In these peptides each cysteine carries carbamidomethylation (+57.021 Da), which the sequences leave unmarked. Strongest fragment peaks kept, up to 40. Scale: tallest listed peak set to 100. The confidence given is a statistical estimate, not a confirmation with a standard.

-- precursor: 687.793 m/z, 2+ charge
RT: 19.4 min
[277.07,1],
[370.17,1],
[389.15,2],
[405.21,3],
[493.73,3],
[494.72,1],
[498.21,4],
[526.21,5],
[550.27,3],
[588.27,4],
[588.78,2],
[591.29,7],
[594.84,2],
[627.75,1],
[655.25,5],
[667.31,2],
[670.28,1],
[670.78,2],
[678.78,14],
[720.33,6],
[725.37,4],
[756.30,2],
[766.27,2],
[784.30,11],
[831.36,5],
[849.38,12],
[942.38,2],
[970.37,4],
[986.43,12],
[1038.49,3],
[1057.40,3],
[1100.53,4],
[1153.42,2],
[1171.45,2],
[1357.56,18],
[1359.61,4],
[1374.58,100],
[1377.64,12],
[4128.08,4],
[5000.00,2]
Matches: {"CDIHEEWSNGK": "high"}
Modifications: only the fixed ones
Formula: C57H83N17O21S
Fragment ions: y4 (405.21), y5 +W (591.29), y6 +E (720.33), y7 +E (849.38), y8 +H (986.43), y8^2 (493.73), y9^2 +I (550.27), b3 +CDI (389.15), b4 +H (526.21), b5 +E (655.25), b6 +E (784.30), b7 +W (970.37), b8 +S (1057.40), b9 +N (1171.45), y7-H2O (831.36), b6-H2O (766.27), b9-H2O (1153.42), a4 (498.21), a6 (756.30), a7 (942.38), precursor-H2O^2 (678.78), precursor (1374.58)

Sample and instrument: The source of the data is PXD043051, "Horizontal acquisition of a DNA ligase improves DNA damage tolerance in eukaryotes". Biological source: Adineta vaga. Sample conditions: material: whole animal soluble protein extract. Protease: trypsin. Note that the instrument was timsTOF Pro.